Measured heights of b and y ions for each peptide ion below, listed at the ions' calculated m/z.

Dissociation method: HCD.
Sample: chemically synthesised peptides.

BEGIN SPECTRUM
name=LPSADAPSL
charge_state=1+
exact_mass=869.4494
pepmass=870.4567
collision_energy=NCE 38
(132.102,2)[y1]  (211.144,33)[b2]  (219.134,29)[y2]  (298.176,37)[b3]  (316.187,100)[y3]  (369.213,13)[b4]
(387.224,12)[y4]  (484.240,51)[b5]  (555.277,13)[b6]  (652.330,1)[b7]  (739.362,2)[b8]  (757.373,3)[y8]
END SPECTRUM

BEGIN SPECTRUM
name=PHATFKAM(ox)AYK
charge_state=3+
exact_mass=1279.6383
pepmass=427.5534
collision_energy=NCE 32
(147.113,37)[y1]  (235.119,100)[b2]  (300.147,3)[y5(2+)]  (306.156,9)[b3]  (310.176,15)[y2]  (364.194,6)[y6(2+)]
(377.206,9)[b7(2+)]  (381.213,16)[y3]  (407.204,12)[b4]  (437.728,16)[y7(2+)]  (486.242,8)[b9(2+)]  (488.252,18)[y8(2+)]
(523.771,36)[y9(2+)]  (528.249,17)[y4]  (554.272,10)[b5]  (567.774,3)[b10(2+)]  (592.300,28)[y10(2+)]  (599.286,29)[y5]
(727.381,12)[y6]  (874.449,10)[y7]  (975.497,7)[y8]  (1046.534,4)[y9]
END SPECTRUM

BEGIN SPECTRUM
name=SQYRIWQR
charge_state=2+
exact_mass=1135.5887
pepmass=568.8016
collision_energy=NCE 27
(175.119,100)[y1]  (216.098,75)[b2]  (268.135,4)[b4(2+)]  (303.178,10)[y2]  (379.161,11)[b3]  (417.716,6)[b6(2+)]
(461.256,13)[y6(2+)]  (489.257,38)[y3]  (535.262,24)[b4]  (602.341,39)[y4]  (648.346,18)[b5]  (834.426,32)[b6]
(962.484,85)[b7]
END SPECTRUM

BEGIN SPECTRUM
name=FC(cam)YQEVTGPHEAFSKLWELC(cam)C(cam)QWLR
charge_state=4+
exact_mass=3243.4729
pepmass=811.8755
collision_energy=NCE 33
(175.119,47)[y1]  (288.203,13)[y2]  (308.106,100)[b2]  (474.282,11)[y3]  (518.247,7)[y7(2+)]  (602.341,8)[y4]
(762.372,26)[y5]  (806.721,12)[y19(3+)]  (839.744,10)[y20(3+)]  (882.758,25)[y21(3+)]  (922.402,65)[y6]  (925.444,18)[y22(3+)]
(948.966,16)[y14(2+)]  (979.799,18)[y23(3+)]  (1035.486,48)[y7]  (1130.543,22)[y17(2+)]  (1159.054,15)[y18(2+)]  (1164.529,62)[y8]
(1209.578,40)[y19(2+)]  (1259.112,13)[y20(2+)]  (1323.633,15)[y21(2+)]  (1350.608,50)[y9]  (1463.692,17)[y10]
END SPECTRUM